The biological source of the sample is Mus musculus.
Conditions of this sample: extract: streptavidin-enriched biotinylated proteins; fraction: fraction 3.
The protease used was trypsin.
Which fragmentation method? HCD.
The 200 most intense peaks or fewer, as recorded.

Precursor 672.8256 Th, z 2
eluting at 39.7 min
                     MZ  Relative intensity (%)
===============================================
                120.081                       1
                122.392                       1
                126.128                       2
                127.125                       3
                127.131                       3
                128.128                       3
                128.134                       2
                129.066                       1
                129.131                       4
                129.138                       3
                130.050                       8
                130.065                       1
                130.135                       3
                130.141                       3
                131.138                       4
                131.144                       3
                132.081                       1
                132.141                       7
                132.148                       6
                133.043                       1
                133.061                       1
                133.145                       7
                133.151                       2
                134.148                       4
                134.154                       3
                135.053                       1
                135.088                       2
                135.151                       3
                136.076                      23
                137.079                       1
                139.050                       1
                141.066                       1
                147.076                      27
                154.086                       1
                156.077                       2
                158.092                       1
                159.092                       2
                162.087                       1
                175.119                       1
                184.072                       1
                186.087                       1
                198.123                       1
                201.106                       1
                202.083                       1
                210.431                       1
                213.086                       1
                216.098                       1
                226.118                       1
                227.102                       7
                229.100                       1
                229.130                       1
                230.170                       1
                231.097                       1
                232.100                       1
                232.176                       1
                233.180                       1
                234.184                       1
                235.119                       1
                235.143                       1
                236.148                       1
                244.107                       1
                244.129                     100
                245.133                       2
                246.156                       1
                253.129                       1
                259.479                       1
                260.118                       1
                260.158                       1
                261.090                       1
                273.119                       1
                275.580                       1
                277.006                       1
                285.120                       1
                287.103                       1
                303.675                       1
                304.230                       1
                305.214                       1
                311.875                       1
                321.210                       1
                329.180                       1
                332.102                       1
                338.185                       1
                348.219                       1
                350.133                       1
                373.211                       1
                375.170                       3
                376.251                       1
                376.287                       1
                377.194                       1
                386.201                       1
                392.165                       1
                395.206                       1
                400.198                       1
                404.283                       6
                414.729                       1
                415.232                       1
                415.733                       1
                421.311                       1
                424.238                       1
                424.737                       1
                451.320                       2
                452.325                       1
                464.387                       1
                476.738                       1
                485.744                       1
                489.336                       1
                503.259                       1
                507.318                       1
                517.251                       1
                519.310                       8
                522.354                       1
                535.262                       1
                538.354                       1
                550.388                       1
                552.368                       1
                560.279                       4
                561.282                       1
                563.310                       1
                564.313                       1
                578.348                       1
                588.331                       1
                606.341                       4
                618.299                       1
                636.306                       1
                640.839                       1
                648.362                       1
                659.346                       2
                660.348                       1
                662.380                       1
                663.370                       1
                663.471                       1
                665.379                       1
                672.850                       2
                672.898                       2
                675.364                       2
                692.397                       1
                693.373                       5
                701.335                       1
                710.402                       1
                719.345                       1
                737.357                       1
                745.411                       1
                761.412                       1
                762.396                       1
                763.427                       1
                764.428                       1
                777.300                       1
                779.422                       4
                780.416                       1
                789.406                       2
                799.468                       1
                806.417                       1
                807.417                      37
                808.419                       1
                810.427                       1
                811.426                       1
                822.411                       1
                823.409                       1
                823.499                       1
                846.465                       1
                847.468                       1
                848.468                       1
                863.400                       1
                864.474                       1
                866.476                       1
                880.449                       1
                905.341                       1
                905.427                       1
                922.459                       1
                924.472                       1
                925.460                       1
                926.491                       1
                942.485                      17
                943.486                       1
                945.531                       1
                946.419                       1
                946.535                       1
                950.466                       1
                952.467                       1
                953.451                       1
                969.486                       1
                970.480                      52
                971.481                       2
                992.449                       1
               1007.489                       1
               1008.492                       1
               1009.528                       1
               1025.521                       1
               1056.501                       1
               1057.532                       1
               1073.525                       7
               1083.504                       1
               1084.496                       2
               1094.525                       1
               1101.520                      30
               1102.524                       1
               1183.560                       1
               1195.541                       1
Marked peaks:
y1 +Q	147.076
y2 +P	244.129
y3 +M	375.170
b1 +(+304.21)-V	404.283
b2 +D	519.310
b3 +S	606.341
b4 +S	693.373
b5 +N	807.417
b6 +Y	970.480
b7 +M	1101.520
y1-18	129.066
y2-18	226.118
y2-17	227.102
b3-18	588.331
b4-18	675.364
b5-18	789.406
b6-18	952.467
b6-17	953.451
b7-18	1083.504
b7-17	1084.496
a1	376.287
a3	578.348
a4	665.379
a5	779.422
a6	942.485
a7	1073.525
internal SN-18	184.072
internal MP-28	201.106
internal SN	202.083
internal MP	229.100
internal YMP	392.165
Y immonium	136.076
intact tag	305.214
reporter	126.128
reporter	127.125
reporter	127.131
reporter	128.128
reporter	128.134
reporter	129.131
reporter	129.138
reporter	130.135
reporter	130.141
reporter	131.138
reporter	131.144
reporter	132.141
reporter	132.148
reporter	133.145
reporter	133.151
reporter	134.148
reporter	134.154
reporter	135.151
Y immonium isotope	137.079
y2 isotope	245.133
b5 isotope	808.419
a6 isotope	943.486
b6 isotope	971.481
b7 isotope	1102.524
Sequence: (+304.21)-VDSSNYMPQ
Conf.: 0.99
Runners-up: -
Molecular formula: C51[13C]7H90N12[15N]2O20S; Calculated monoisotopic mass: 1343.6352 Da; Precursor mass error: +1.1 ppm; Matched intensity: 83%; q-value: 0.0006; Neutral mass: 1343.637 Da; Cleavage: one end was not made by the enzyme